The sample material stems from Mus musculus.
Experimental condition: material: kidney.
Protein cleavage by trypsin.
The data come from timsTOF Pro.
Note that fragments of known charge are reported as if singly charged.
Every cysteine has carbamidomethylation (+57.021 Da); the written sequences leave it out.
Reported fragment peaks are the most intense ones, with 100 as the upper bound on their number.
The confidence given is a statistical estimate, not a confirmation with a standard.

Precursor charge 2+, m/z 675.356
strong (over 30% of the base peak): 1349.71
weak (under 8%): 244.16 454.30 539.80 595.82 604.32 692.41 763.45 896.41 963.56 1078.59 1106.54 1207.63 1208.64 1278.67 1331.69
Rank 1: AAEDK[Lactyl]ATHPLPK
Match probability: 0.90
Mods: lactylation on K5
Molecular formula: C59H96N16O20
Calculated mass: 1348.6987 Da
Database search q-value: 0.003
From protein: Glycine amidinotransferase, mitochondrial (Gatm, Q9D964)
Protein's organism: Mus musculus
Observed mass: 1348.697 Da
Cleavage: one end was not made by the enzyme
Peak annotations:
1349.71 precursor
763.45 y7
1106.54 b10
1078.59 y9
1278.67 y11
692.41 y6
539.80 y9(2+)
454.30 y4
896.41 b8
1208.64 y10 13C
604.32 y10(2+)
244.16 y2
1207.63 y10
963.56 y8